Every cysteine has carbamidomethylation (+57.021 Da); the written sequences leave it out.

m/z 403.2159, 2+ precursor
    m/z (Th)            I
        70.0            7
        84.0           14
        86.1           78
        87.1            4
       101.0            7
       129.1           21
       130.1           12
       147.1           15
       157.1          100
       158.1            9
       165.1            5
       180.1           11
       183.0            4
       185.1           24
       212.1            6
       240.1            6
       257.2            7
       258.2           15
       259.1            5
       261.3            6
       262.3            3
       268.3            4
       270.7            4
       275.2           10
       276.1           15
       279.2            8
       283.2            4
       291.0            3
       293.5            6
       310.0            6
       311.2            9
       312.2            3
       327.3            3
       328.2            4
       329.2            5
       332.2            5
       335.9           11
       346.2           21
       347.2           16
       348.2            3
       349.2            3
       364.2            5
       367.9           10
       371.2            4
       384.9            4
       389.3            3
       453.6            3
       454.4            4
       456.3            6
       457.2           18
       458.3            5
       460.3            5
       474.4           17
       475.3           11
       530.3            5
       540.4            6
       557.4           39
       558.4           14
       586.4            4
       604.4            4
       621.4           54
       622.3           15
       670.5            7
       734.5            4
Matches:
- ALM(+15.99)QAQK: 99%
Mods: oxidation on M3
Theoretical neutral mass: 804.4164 Da
Cleavages seen: 6 of 6
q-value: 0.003
Assignments: imm. L/I = 86.1; y1-H2O = 129.1; y1 = 147.1; a2 = 157.1; b2 = 185.1; y2-H2O = 257.2; y2-NH3 = 258.2; y2 = 275.2; y5++ = 311.2; y3-NH3 = 329.2; b3 = 332.2; y3 = 346.2; y6++ = 367.9; y4-NH3 = 457.2; y4-NH3 iso1 = 458.3; b4 = 460.3; y4 = 474.4; y5 = 621.4; y5 iso1 = 622.3; y6 = 734.5

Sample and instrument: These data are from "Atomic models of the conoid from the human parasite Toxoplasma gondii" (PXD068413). The sample is from Toxoplasma gondii. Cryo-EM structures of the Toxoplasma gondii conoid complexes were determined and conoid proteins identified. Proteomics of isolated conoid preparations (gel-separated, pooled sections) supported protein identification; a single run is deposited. Digest: trypsin. Analysis was carried out on Orbitrap Eclipse. MS2 resolution: low (0.5 m/z tolerance).